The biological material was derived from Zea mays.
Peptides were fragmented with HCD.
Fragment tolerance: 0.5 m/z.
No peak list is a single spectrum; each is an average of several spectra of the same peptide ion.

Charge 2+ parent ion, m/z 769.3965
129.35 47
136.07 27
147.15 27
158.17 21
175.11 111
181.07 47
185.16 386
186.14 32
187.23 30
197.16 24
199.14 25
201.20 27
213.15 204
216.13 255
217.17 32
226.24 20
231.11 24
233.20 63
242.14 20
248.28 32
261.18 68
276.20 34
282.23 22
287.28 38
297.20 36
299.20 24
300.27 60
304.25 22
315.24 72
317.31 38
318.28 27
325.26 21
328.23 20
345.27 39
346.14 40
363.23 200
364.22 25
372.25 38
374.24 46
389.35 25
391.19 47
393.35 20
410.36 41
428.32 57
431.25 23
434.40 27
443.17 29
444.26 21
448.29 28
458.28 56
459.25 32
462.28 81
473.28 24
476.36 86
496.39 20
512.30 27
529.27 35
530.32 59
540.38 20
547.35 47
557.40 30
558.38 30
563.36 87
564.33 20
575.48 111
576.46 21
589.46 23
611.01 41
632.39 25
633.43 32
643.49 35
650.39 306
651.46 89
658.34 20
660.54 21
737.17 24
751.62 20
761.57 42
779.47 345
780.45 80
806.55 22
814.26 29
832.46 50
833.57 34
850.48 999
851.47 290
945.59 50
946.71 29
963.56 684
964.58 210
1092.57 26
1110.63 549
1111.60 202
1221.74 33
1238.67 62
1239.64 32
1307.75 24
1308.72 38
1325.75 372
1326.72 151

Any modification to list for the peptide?
No, nothing to report.

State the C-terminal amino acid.
Arginine [R].

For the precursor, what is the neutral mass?
1536.778 Da [(m/z − 1.00728) × 2].

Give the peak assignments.
y8 at 850.48, y9 at 963.56, y10 at 1110.63, a2 at 185.16, y12 at 1325.75, y7 at 779.47, y6 at 650.39, y8 M+1 at 851.47, y9 M+1 at 964.58, b2 at 213.15, y10 M+1 at 1111.60, y12 M+1 at 1326.72, y1 at 175.11, b5 at 575.48, y6 M+1 at 651.46, y5 at 563.36, y4 at 462.28, y7 M+1 at 780.45, y11 at 1238.67, b3 at 300.27, b4 at 428.32, y8-H2O at 832.46, y9-H2O at 945.59, y3 at 391.19, y3-NH3 at 374.24, b4-H2O at 410.36, y12-NH3 at 1308.72, y2-NH3 at 287.28, y8-H2O M+1 at 833.57, y11-NH3 at 1221.74, y6-NH3 at 633.43, y11 M+1 at 1239.64, b5-NH3 at 558.38, b5-H2O at 557.40, y9-H2O M+1 at 946.71, y10-H2O at 1092.57, y6-H2O at 632.39, y12-H2O at 1307.75, b3-H2O at 282.23, y2 at 304.25, b5 M+1 at 576.46, y1-NH3 at 158.17, a6 at 660.54, y5 M+1 at 564.33

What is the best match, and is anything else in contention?
1) LVSQFIAESTASER | 99%